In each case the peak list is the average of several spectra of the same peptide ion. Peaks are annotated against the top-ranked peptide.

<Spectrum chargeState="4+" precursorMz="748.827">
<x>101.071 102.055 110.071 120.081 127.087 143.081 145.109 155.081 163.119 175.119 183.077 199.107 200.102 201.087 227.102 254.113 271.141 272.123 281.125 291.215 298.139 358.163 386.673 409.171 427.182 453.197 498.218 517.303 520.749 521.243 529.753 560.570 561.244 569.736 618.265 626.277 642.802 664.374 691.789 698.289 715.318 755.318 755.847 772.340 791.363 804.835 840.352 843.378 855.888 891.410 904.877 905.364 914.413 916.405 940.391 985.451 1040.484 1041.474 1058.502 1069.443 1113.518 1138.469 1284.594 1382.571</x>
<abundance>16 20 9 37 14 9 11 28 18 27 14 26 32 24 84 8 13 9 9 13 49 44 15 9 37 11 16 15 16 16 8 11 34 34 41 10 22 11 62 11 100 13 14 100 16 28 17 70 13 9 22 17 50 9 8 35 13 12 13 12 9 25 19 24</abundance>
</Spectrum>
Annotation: 101.071: Imm-Q, 102.055: Imm-E, 120.081: Imm-F, 127.087: GP-CO internal, 143.081: AA internal, 145.109: intact tag, 155.081: GP internal, 175.119: y1, 183.077: EA-H2O internal, 199.107: PE-CO internal, 200.102: AQ internal, 201.087: EA internal, 227.102: PE internal, 271.141: AQA internal, 272.123: y4-H2O^2+, 281.125: y4^2+, 298.139: PEA internal, 358.163: y6^2+, 386.673: y7^2+, 427.182: EPEA internal, 453.197: PEPE internal, 498.218: PEAEA internal, 517.303: b3-H3PO4, 529.753: b7-H3PO4^2+, 561.244: y4, 569.736: b7-H2O^2+, 618.265: y5, 626.277: PEAEAQ internal, 642.802: b9-H3PO4^2+, 664.374: b4-H3PO4, 691.789: b9^2+, 698.289: y6-NH3, 715.318: y6, 755.318: y7-NH3, 755.847: b11-H3PO4^2+, 772.340: y7, 791.363: b12-H3PO4^2+, 804.835: b11^2+, 840.352: b12^2+, 843.378: y8, 855.888: b13-H3PO4^2+, 891.410: b14-H3PO4^2+, 904.877: b13^2+, 905.364: b13^2+ isotope, 914.413: y9, 940.391: b14^2+, 985.451: y10, 1058.502: b7-H3PO4, 1069.443: b6, 1113.518: y11, 1138.469: b7-H2O, 1284.594: b9-H3PO4, 1382.571: b9
Sequences that fit:
1. (+144.10)-RFS(+79.97)FC(+57.02)FSPEPEAEAQAAAGPGPC(+57.02)ER 80%
2. (+144.10)-RFSFC(+57.02)FS(+79.97)PEPEAEAQAAAGPGPC(+57.02)ER 20%
Protein match: Sequestosome-1 (Sqstm1, Q64337); Position in protein: 22-46

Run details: The sample material stems from Mus musculus. Dissociation method: HCD.